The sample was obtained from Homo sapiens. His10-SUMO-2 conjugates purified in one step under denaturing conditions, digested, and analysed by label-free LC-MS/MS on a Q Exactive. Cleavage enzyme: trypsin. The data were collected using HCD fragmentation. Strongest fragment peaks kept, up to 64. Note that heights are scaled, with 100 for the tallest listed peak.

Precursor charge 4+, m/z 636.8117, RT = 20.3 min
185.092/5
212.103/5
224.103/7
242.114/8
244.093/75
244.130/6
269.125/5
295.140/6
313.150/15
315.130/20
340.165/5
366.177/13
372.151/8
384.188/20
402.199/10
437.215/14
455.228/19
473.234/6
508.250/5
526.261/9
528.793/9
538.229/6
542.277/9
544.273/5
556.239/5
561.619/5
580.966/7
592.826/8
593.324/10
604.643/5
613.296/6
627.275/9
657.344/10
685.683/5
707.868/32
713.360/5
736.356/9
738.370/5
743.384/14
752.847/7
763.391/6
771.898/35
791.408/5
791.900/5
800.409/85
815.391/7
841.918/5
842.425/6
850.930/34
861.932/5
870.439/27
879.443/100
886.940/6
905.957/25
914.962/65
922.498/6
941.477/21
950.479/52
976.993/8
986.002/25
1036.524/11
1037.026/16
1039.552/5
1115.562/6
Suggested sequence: (carb)-EAAGTTAAAGTGGATEQPPRHREHK (confidence 99%)
Calculated monoisotopic mass: 2543.2225 Da
Precursor mass error: -1.9 ppm
Protein's organism: Homo sapiens
Precursor neutral mass: 2543.218 Da
Ion assignments:
* 244.093 = b2
* 244.130 = internal-TAA
* 315.130 = b3
* 372.151 = b4
* 528.793 = y8++
* 556.239 = b6-H2O
* 592.826 = y9++
* 593.324 = y9++ M+1
* 627.275 = b7-H2O
* 657.344 = y10++
* 707.868 = y11++
* 743.384 = y12++
* 763.391 = y13-NH3++
* 771.898 = y13++
* 791.900 = y14-NH3++
* 800.409 = y14++
* 842.425 = y15-NH3++
* 850.930 = y15++
* 870.439 = y16-H2O++
* 879.443 = y16++
* 905.957 = y17-H2O++
* 914.962 = y17++
* 941.477 = y18-H2O++
* 950.479 = y18++
* 976.993 = y19-H2O++
* 986.002 = y19++
* 1036.524 = y20++
* 1037.026 = y20++ M+1
* 1039.552 = y8-NH3
* 1115.562 = y22++